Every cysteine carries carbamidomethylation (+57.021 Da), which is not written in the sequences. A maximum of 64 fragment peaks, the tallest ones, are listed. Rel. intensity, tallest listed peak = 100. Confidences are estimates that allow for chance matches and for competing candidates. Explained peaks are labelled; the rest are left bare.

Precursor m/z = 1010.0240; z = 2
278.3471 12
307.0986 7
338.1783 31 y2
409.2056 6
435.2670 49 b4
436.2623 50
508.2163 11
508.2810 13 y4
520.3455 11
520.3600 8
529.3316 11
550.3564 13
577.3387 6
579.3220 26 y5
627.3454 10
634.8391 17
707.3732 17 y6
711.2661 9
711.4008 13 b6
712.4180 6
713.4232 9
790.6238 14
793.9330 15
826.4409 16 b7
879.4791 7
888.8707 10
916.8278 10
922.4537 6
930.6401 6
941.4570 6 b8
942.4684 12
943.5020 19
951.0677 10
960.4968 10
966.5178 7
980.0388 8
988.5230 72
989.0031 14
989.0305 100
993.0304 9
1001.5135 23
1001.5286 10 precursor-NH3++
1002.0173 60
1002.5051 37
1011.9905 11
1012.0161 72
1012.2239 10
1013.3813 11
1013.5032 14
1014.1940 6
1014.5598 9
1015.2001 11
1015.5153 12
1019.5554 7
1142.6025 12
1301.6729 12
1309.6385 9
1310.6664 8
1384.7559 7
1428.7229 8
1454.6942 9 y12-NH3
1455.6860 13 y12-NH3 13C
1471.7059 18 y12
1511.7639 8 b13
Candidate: HALIIYDDLSK(+43.01)QAVAYR
Reliability: 90%
Modified residues: carbamylation on K11
Molecular formula: C91H143N25O27
Error: -12.4 ppm
Matched intensity: 21%
Order taken from the database: H1-I4, L9-K11, V14-A15, Y16-R17

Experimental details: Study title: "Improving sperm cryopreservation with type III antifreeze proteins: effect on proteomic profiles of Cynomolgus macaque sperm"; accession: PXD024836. Recorded for this sample: organism: Macaca fascicularis; material: sperm. The peptides come from proteins digested with trypsin. Data acquired on timsTOF Pro.